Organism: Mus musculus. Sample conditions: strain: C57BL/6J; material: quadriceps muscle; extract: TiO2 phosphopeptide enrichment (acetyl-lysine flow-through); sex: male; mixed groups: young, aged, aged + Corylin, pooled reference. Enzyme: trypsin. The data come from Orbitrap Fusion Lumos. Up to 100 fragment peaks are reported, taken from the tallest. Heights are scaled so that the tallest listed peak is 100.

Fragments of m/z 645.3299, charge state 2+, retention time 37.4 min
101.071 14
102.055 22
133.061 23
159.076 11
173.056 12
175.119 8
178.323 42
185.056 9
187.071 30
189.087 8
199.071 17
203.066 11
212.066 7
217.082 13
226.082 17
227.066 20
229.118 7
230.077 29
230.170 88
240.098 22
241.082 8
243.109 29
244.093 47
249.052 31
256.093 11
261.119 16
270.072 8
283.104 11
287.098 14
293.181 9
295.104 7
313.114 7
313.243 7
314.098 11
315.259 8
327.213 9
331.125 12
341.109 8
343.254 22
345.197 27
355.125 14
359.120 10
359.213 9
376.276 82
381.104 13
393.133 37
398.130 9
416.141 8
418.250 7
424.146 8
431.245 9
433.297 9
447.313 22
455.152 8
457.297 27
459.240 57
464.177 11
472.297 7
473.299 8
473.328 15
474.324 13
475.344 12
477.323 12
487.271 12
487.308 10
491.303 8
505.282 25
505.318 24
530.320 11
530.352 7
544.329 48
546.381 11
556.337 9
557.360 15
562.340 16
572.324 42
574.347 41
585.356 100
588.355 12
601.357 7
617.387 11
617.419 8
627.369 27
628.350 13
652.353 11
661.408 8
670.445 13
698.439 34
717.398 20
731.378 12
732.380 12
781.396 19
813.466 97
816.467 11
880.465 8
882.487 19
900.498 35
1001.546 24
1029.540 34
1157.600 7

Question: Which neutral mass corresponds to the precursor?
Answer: It is 1288.645 Da, since (m/z − 1.00728) × 2 gives that value.

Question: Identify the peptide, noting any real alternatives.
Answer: (tmt)-LNQLDSEQN
Match confidence: secure

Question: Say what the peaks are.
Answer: 585.356 -> b(3), 813.466 -> b(5), 230.170 -> cleaved tag, 244.093 -> y(2)-NH3, 900.498 -> b(6), 1029.540 -> b(7), 698.439 -> b(4), 243.109 -> y(2)-H2O, 457.297 -> b(2), 1001.546 -> a(7), 133.061 -> y(1), 102.055 -> E immonium, 343.254 -> b(1), 882.487 -> b(6)-H2O, 261.119 -> y(2), 557.360 -> a(3), 101.071 -> Q immonium, 670.445 -> a(4), 315.259 -> a(1), 1157.600 -> b(8)

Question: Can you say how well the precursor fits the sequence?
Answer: Theory gives m/z 645.3304; the error is then -0.7 ppm.

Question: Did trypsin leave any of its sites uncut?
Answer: None.

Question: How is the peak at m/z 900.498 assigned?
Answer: m/z 900.498 is labelled b(6), which refers to the first 6 residues (LNQLDS), charge 1+.

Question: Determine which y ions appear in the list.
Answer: y1 and y2.